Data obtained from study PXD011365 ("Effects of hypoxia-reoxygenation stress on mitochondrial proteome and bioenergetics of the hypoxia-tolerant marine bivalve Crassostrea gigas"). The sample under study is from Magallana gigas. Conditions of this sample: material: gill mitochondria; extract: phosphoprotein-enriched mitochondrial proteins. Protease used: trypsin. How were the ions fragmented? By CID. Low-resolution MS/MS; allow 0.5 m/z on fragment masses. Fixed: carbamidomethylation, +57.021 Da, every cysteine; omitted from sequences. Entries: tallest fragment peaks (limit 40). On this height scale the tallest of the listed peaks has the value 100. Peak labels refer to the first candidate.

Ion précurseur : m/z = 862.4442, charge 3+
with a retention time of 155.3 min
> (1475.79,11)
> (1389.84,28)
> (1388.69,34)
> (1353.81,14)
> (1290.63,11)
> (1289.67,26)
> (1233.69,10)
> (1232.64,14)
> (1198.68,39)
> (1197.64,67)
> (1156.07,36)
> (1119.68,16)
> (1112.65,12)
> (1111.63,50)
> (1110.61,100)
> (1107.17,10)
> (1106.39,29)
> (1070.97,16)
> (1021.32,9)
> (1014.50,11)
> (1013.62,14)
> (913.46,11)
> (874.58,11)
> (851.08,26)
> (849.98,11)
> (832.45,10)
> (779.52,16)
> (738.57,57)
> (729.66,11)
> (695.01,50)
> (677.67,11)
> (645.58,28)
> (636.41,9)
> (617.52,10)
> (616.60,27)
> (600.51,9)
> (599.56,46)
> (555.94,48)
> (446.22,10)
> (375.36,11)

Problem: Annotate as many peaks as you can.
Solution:
- y3, 375.36
- y4, 446.22
- y10^2, 555.94
- y11^2, 599.56
- y6 or b12^2, 616.60
- b13-H2O^2, 636.41
- b13^2, 645.58
- y13^2, 677.67
- b14^2, 695.01
- b15-H2O^2, 729.66
- b15^2, 738.57
- y7, 779.52
- b9, 874.58
- y17^2, 913.46
- y9, 1013.62
- y9 isotope, 1014.50
- b21^2, 1070.97
- b22^2, 1106.39
- y10, 1110.61
- y10 isotope, 1111.63
- b11, 1119.68
- b23^2, 1156.07
- y11, 1197.64
- y11 isotope, 1198.68
- b12, 1232.64
- b12 isotope, 1233.69
- b13, 1289.67
- b13 isotope, 1290.63
- y13, 1353.81
- b14, 1388.69
- b14 isotope, 1389.84
- b15, 1475.79

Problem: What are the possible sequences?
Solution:
- VGSSESTLLNMLGVSPFSYGLAVEK [99%]

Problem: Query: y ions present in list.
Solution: y3, y4, y7, y9, y10, y11, y13 and y17.